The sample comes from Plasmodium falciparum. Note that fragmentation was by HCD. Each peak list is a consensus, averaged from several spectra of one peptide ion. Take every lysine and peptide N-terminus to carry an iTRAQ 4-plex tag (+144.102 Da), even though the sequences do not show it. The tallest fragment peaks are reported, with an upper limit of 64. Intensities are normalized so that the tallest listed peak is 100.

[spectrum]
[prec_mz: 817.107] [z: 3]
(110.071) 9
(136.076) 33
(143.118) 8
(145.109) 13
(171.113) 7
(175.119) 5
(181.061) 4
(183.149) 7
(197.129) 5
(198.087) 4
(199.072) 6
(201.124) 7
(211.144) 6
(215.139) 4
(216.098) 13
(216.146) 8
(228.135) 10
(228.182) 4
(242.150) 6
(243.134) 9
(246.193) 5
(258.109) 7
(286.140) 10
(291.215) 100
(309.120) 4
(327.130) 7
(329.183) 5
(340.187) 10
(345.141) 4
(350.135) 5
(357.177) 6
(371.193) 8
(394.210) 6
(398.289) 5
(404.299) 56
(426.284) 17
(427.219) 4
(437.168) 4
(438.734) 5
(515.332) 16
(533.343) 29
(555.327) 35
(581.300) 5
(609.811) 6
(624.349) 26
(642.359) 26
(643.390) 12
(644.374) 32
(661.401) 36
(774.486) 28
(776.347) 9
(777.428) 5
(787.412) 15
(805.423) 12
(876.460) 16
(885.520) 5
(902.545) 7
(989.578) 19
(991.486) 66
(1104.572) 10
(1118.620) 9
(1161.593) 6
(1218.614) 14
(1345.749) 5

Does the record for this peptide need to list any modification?
No modification to report.

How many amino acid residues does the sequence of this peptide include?
Peptide length = 20 residues.

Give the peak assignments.
y1 +K 291.215; y2 +I 404.299; y3 +E 533.343; y4 +Q 661.401; y5 +I 774.486; y6 +Q 902.545; y7 +S 989.578; y8 +E 1118.620; y11 +GGL 1345.749; b1 +A 216.146; b3 +PL 426.284; b4 +E 555.327; b5 +S 642.359; b6 +Y 805.423; b7 +A 876.460; b8 +D 991.486; b9 +I 1104.572; b10 +G 1161.593; b11 +G 1218.614; y3-H2O 515.332; y4-H2O 643.390; y4-NH3 644.374; y6-NH3 885.520; b5-H2O 624.349; a3 398.289; a6 777.428; internal-IG-CO 143.118; internal-IG 171.113; internal-PL-CO 183.149; internal-SQ-H2O 198.087; internal-PL 211.144; internal-LE-CO 215.139; internal-SQ 216.098; internal-IGG 228.135; internal-QI 242.150; internal-LE 243.134; internal-QE 258.109; internal-DIG 286.140; internal-ESQ-H2O 327.130; internal-SQI 329.183; internal-PLE 340.187; internal-ESQ 345.141; internal-YAD 350.135; internal-ADIG 357.177; internal-IQE 371.193; internal-PLES 427.219; internal-SYAD 437.168; imm. Y 136.076; tag ion 145.109

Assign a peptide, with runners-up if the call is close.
{"APLESYADIGGLESQIQEIK": "confident, 99%"}

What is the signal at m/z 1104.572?
Peak at m/z 1104.572, assigned b9: the first 9 residues (APLESYADI), charge 1+.